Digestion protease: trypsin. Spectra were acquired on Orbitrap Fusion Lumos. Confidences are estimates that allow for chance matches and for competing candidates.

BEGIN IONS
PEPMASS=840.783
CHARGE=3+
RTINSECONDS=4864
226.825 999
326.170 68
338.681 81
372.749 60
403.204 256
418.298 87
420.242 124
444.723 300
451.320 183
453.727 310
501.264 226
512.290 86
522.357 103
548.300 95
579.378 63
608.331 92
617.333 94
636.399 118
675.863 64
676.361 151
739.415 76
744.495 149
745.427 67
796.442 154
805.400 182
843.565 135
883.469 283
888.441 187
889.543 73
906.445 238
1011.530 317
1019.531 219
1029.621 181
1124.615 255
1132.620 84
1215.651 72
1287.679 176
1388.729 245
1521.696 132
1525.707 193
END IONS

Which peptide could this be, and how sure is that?
(+304.21)-DQQETLLTYLQSGNLHSLR [secure, 99%]

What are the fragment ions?
1011.530 [y9] | 883.469 [y8] | 1124.615 [y10] | 1388.729 [y12] | 906.445 [b5] | 1019.531 [b6] | 888.441 [b5-18] | 805.400 [b4] | 1287.679 [y11] | 796.442 [y7] | 676.361 [b3] | 420.242 [b1] | 548.300 [b2] | 512.290 [y4] | 1132.620 [b7] | 739.415 [y6] | 1215.651 [b8-18]